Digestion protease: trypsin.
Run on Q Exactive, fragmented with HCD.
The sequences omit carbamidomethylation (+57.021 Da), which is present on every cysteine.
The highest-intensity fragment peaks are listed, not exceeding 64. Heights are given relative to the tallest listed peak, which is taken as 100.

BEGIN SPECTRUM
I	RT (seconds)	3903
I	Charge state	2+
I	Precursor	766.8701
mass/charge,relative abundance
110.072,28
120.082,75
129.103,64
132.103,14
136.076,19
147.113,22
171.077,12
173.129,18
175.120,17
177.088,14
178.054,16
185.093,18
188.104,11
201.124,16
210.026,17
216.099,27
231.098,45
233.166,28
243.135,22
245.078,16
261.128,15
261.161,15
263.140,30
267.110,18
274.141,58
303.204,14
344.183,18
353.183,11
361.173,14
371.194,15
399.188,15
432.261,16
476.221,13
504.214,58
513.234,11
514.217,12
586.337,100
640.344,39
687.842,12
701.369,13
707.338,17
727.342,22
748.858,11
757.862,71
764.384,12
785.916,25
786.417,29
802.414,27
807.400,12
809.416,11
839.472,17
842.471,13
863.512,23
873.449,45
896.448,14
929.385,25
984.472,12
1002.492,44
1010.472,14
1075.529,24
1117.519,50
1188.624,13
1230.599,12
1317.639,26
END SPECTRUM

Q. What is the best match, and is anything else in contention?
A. QSSLDEATDPWGVK 99%

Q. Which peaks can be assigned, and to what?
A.
mz,ion
129.103,y1-H2O
147.113,y1
188.104,a2
216.099,b2
303.204,y3
399.188,b4-NH3
513.234,b5-H2O
514.217,b5-NH3
586.337,y5
701.369,y6
757.862,parent-H2O 2+
802.414,y7
873.449,y8
929.385,b9-H2O
1002.492,y9
1117.519,y10
1230.599,y11
1317.639,y12

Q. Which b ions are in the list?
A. b2.

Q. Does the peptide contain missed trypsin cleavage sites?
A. Missed cleavages: none.

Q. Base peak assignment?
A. For m/z 586.337, the assignment is y5: the last 5 residues (PWGVK), charge 1+.

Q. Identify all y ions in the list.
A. y1, y3, y5, y6, y7, y8, y9, y10, y11 and y12.